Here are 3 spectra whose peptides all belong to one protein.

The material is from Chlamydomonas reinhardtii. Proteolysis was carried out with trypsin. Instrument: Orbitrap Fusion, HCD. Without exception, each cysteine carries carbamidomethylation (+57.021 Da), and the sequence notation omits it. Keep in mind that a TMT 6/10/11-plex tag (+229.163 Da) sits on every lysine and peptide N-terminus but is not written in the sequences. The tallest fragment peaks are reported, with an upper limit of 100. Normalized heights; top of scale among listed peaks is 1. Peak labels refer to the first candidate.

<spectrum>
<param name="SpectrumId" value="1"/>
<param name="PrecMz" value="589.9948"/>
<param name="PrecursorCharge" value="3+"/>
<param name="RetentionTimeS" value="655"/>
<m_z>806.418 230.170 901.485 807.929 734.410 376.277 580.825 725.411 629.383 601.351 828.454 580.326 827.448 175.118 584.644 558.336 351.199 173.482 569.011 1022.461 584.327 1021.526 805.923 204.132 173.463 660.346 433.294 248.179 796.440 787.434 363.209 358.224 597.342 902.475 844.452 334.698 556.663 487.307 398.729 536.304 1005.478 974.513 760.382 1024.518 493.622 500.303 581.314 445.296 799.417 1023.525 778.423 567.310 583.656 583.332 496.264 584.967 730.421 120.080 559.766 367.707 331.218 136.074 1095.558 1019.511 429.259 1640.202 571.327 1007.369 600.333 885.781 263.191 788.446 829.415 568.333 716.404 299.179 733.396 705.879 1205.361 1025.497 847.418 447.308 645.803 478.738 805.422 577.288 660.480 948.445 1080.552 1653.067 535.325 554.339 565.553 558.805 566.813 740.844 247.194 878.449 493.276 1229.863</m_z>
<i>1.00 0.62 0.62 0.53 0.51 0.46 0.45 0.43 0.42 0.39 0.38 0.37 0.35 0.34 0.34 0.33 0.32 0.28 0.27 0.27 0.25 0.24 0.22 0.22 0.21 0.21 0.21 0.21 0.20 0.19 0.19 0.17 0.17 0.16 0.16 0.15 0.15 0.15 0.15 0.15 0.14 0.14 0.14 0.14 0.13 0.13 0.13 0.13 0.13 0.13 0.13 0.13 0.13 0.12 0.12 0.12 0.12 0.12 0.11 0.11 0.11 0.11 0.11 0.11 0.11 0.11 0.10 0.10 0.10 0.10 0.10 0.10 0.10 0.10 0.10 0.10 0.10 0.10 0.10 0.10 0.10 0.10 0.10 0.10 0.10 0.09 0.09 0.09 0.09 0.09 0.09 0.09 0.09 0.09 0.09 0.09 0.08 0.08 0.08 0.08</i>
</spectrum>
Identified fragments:
y1: 175.118
y8: 730.421
y9: 787.434
y10: 844.452
y11: 901.485
y18 2+: 705.879
b1: 358.224
b4: 597.342
b6: 725.411
b7: 796.440
b12: 1095.558
y10-NH3: 827.448
b4-NH3: 580.326
b7-H2O: 778.423
b11-NH3: 1021.526
p-NH3 3+: 584.327
intact tag: 230.170
Ranking:
- QPAAAGAAGGGGGTAAVVR, very high, 99%

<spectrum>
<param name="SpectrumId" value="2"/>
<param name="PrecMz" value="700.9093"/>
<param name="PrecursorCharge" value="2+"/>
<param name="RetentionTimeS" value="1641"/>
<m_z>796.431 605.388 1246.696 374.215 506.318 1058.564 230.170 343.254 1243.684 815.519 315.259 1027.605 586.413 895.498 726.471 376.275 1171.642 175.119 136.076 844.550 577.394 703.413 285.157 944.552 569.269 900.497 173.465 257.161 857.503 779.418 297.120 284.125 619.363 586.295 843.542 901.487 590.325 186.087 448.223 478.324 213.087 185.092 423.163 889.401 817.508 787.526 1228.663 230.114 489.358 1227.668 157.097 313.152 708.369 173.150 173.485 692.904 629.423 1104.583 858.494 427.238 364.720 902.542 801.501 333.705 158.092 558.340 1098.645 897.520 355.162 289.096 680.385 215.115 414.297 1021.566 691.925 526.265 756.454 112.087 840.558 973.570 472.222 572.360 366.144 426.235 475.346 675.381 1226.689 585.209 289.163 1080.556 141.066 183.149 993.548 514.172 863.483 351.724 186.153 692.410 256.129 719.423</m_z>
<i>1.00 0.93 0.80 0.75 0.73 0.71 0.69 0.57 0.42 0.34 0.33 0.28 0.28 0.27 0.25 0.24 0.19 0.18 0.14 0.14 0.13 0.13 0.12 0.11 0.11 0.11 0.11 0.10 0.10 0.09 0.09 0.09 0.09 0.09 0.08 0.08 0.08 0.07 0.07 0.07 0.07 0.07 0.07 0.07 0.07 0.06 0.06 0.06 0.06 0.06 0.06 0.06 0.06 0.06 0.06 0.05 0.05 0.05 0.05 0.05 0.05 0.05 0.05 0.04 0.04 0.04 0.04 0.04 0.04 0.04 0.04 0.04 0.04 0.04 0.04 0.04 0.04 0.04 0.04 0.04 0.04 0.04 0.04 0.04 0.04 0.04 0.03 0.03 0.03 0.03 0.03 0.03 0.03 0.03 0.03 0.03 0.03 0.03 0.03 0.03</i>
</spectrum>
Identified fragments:
y1: 175.119
y4: 374.215
y6: 586.295
y8: 796.431
y9: 895.498
y10: 1058.564
b1: 343.254
b2: 506.318
b3: 605.388
b5: 815.519
b7: 1027.605
b8: 1098.645
b10: 1226.689
y1-NH3: 158.092
y2-NH3: 215.115
y6-NH3: 569.269
a1: 315.259
a2: 478.324
a3: 577.394
a5: 787.526
internal-PD-CO: 185.092
internal-PD: 213.087
internal-PDA: 284.125
internal-PDAA: 355.162
R-NH3 immonium: 112.087
Y immonium: 136.076
intact tag: 230.170
Ranking:
- IYVPLPDAAGR, very high, 99%

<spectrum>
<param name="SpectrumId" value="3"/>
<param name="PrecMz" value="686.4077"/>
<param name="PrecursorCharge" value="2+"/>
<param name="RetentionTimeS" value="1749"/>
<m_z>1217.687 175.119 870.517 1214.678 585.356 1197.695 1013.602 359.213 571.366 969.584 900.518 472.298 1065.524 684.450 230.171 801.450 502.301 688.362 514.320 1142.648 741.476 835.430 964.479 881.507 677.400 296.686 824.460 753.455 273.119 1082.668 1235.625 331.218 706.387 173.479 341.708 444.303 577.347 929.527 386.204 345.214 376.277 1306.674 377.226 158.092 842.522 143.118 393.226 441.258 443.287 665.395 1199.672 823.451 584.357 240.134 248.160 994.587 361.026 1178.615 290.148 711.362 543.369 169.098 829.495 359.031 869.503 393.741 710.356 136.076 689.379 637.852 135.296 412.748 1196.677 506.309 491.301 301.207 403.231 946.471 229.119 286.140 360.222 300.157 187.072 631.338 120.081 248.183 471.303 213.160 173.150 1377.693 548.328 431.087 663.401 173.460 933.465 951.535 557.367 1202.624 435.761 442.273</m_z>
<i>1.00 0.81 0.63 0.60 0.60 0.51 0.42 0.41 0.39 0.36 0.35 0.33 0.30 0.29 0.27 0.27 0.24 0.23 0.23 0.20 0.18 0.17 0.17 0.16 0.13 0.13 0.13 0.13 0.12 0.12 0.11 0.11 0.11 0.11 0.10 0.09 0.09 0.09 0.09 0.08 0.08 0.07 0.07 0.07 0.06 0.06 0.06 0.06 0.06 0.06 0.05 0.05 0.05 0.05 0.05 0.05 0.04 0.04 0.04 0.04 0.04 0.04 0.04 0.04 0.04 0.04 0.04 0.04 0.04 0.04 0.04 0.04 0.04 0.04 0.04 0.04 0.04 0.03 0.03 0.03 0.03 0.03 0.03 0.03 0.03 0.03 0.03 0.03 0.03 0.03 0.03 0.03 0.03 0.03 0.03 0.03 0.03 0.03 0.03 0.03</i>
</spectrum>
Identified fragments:
y1: 175.119
y2: 290.148
y3: 403.231
y4: 502.301
y5: 631.338
y6: 688.362
y7: 801.450
y8: 900.518
y9: 1013.602
b1: 359.213
b2: 472.298
b3: 571.366
b4: 684.450
b5: 741.476
b6: 870.517
b7: 969.584
b8: 1082.668
b9: 1197.695
y1-NH3: 158.092
y2-NH3: 273.119
y3-NH3: 386.204
a1: 331.218
a2: 444.303
a3: 543.369
a6: 842.522
p-H2O 2+: 677.400
internal-GE: 187.072
internal-IV: 213.160
internal-EV: 229.119
internal-GEV: 286.140
internal-LGE: 300.157
intact tag: 230.171
Ranking:
- EIVLGEVLDR, very high, 99%
Probable co-eluting peptide: AAAAAPAAGLTEEEALFAR (3+, m/z 687.04): y3 393.226, y4 506.309, b4 514.320, y5 577.347, b5 585.356, y6 706.387, y7 835.430, b9 881.507, y8 964.479, b10 994.587, y9 1065.524, y10 1178.615, y11 1235.625, y12 1306.674

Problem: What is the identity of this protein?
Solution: microtubule-severing ATPase (CHLRE_16g650151v5, A0A2K3CST1).

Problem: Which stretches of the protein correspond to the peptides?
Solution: QPAAAGAAGGGGGTAAVVR (187-205), EIVLGEVLDR (234-243), IYVPLPDAAGR (413-423).

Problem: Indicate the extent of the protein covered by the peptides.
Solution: 8% coverage, from 40 of 524 residues.